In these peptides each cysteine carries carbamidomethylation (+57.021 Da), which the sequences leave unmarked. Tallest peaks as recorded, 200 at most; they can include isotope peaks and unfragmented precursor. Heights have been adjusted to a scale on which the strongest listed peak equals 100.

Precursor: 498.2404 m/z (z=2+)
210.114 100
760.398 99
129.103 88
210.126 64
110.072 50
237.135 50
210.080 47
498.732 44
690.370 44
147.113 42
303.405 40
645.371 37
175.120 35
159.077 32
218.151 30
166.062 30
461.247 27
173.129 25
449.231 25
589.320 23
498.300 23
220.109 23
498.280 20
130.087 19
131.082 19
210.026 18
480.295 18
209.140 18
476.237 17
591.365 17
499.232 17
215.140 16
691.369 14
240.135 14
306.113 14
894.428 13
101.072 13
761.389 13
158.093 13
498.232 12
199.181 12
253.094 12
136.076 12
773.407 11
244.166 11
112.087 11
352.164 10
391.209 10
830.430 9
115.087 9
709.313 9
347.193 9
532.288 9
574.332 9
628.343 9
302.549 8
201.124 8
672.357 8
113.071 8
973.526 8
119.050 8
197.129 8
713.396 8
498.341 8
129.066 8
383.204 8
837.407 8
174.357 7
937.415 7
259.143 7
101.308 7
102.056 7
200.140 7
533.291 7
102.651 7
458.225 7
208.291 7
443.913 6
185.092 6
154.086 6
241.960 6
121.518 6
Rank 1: TGM(+15.99)TLEEAK [99%]
Chemical formula: C40H70N10O17S
Matched intensity: 27%
Protein match: Mitochondrial import inner membrane translocase subunit Tim16 (blp, Q9VF08)
Species: Drosophila melanogaster
Order taken from the database: none
What each peak is:
  102.056 immonium E
  129.103 y1-H2O
  130.087 y1-NH3
  131.082 a2
  147.113 y1
  159.077 b2
  200.140 y2-H2O
  201.124 y2-NH3
  218.151 y2
  306.113 b3
  347.193 y3
  458.225 y4-H2O
  476.237 y4
  589.320 y5
  672.357 y6-H2O
  690.370 y6
  691.369 y6 iso1
  773.407 y7-CH4SO
  830.430 y8-CH4SO
  837.407 y7
  894.428 y8

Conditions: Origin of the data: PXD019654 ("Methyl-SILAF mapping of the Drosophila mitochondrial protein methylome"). The sample was prepared from Drosophila melanogaster. Digestion protease: trypsin. Dissociation method: HCD.